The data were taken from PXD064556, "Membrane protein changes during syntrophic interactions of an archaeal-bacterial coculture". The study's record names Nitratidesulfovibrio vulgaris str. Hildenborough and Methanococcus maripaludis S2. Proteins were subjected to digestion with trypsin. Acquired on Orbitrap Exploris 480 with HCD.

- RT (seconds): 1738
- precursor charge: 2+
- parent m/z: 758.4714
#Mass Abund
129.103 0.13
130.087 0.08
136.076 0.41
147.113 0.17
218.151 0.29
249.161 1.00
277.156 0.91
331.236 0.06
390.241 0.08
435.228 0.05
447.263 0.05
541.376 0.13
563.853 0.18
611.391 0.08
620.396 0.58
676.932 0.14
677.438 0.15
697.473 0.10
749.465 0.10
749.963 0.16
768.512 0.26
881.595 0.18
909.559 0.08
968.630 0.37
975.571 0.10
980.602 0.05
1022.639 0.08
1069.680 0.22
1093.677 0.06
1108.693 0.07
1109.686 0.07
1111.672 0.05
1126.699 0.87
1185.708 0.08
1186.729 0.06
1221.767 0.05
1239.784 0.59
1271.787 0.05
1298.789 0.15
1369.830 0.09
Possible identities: {"YLLGTSIARPLIAK": "99%"}
Modified residues: none | Elemental formula: C71H122N18O18 | Calculated mass: 1514.9184 Da | Mass error: +6.5 ppm | Intensity explained: 94% | Backbone bonds with an ion: 12 of 13
Annotation:
129.103	y1-H2O
130.087	y1-NH3
136.076	immonium Y
147.113	y1
218.151	y2
249.161	a2
277.156	b2
331.236	y3
390.241	b3
447.263	b4
541.376	y5
563.853	y11++
611.391	y12-H2O++
620.396	y12++
676.932	y13++
677.438	y13++ iso1
697.473	y6
749.465	p-H2O++
749.963	p-NH3++
768.512	y7
881.595	y8
968.630	y9
975.571	b9
1069.680	y10
1108.693	y11-H2O
1126.699	y11
1185.708	b11
1221.767	y12-H2O
1239.784	y12
1298.789	b12
1369.830	b13